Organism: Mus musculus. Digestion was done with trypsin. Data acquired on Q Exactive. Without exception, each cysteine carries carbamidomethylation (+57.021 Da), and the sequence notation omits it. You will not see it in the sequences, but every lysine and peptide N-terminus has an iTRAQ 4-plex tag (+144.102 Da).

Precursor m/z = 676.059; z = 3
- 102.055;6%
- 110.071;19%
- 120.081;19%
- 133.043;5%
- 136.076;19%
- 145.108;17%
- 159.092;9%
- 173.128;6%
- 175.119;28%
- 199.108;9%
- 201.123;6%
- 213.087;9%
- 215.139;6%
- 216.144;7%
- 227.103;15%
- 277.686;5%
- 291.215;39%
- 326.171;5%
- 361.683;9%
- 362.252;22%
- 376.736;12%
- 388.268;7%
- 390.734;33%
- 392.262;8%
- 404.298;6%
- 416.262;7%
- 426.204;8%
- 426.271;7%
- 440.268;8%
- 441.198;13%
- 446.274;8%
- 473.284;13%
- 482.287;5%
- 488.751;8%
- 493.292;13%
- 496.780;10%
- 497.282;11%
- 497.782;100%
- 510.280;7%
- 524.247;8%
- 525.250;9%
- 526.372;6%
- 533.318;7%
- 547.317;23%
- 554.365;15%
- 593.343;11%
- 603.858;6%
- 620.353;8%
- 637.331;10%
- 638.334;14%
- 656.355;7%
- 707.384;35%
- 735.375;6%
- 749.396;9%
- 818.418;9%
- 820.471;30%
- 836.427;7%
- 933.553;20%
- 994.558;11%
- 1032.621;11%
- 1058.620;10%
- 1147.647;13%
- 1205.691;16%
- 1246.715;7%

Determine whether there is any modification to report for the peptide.
No, none.

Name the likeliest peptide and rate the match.
  KHPEVDVLINFASLR 99%

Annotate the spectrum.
[(175.119, "y1"), (446.274, "y4"), (593.343, "y5"), (707.384, "y6"), (820.471, "y7"), (933.553, "y8"), (1032.621, "y9"), (1147.647, "y10"), (1246.715, "y11"), (554.365, "b2"), (277.686, "b2^2"), (390.734, "b4^2"), (440.268, "b5^2"), (994.558, "b6"), (497.782, "b6^2"), (547.317, "b7^2"), (603.858, "b8^2"), (526.372, "a2"), (173.128, "internal SL-CO"), (199.108, "internal PE-CO"), (201.123, "internal SL"), (227.103, "internal PE"), (326.171, "internal PEV"), (441.198, "internal PEVD"), (102.055, "imm. E"), (110.071, "imm. H"), (120.081, "imm. F"), (145.108, "tag ion")]

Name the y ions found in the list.
y1, y4, y5, y6, y7, y8, y9, y10 and y11.

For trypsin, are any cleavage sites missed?
Uncut after K1; total 1.

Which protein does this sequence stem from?
ATP-citrate synthase (Acly, Q91V92), residues 552 to 566.